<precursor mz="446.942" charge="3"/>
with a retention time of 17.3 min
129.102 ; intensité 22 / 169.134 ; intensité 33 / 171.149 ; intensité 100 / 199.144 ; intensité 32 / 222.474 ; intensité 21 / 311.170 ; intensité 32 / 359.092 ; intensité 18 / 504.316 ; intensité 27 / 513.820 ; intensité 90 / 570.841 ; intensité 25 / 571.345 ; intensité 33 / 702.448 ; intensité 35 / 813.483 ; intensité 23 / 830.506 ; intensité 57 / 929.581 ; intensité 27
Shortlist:
- VVNPVQVVTQKK, 99%
Calculated mass: 1337.8031 Da; Cleavages seen: 6 of 11; Protein: Carbamoyl phosphate synthase small chain (carA, A0A4P9C817); Organism: Eubacterium maltosivorans; Order not shown by the fragments: T9-K12
Marked peaks:
y1-18 129.102
a2 171.149
b2 199.144
int(VNP) 311.170
y4 504.316
y9(2+) 513.820
y10(2+) 570.841
y10(2+) M+1 571.345
y6 702.448
y7-17 813.483
y7 830.506
y8 929.581

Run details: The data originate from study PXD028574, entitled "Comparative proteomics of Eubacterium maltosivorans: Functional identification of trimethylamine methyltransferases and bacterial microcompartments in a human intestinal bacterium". Organism(s): Eubacterium maltosivorans. Conditions of this sample: material: cells; medium: basal medium with 2.5 g/L peptone and 2.5 g/L yeast extract; treatment: carnitine; dose: 20 mM; time: late exponential phase. Cleavage enzyme: trypsin. MS2 spectra: HCD, acquired on Orbitrap Exploris 480.